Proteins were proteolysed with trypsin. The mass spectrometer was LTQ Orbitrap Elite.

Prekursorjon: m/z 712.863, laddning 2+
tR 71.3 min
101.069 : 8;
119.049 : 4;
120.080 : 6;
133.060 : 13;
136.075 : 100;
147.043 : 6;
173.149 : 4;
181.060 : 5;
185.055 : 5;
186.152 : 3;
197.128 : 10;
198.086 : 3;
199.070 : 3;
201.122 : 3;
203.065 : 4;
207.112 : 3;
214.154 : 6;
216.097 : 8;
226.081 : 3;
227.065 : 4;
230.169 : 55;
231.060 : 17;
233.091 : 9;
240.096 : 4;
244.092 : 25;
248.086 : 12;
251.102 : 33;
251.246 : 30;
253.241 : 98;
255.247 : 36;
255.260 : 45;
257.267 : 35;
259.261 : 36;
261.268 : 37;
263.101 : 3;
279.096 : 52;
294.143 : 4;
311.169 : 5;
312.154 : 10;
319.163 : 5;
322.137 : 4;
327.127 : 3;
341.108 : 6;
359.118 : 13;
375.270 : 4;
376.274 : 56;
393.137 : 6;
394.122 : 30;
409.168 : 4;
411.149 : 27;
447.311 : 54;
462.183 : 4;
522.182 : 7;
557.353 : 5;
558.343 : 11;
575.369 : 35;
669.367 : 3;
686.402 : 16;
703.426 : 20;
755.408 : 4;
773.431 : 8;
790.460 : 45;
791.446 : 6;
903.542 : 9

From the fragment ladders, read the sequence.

The precursor at m/z 712.863 with charge 2+ has a neutral mass of 1423.711 Da.

y series read C-terminus first; origin at water plus a proton (19.018):
y1 376.274: +357.256 = K(+229.16)
y2 447.311: +71.037 = A
y3 575.369: +128.058 = Q
y4 703.426: +128.057 = Q
y5 790.460: +87.034 = S
y6 903.542: +113.082 = L/I
Going from the last y ion to the whole peptide (MH+): 521.18 = residues not identified by this step

b ladder, read from the N-terminal end, beginning with a proton (1.007):
b2 279.096: +278.089 = tentatively D + Y, or M + M(+15.99), order unknown
b3 394.122: +115.026 = D
b4 522.182: +128.060 = Q

Partial sequence: [278.089 Da]DQLSQQAK(tmt). Each L may be isoleucine.

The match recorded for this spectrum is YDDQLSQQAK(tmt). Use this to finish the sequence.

278.089 Da is YD, whose residues add up to 278.090.
The whole peptide comes to 1423.715 Da, against 1423.711 measured.

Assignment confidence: 0.99
What each peak is: 101.07 [imm. Q], 136.08 [imm. Y], 198.09 [SQ-H2O internal], 201.12 [LS internal], 203.07 [DD-CO internal], 216.10 [SQ internal], 230.17 [whole tag], 231.06 [DD internal], 244.09 [DQ internal], 251.10 [a2], 279.10 [b2], 359.12 [DDQ internal], 376.27 [y1], 394.12 [b3], 447.31 [y2], 522.18 [b4], 558.34 [y3-NH3], 575.37 [y3], 686.40 [y4-NH3], 703.43 [y4], 773.43 [y5-NH3], 790.46 [y5], 903.54 [y6]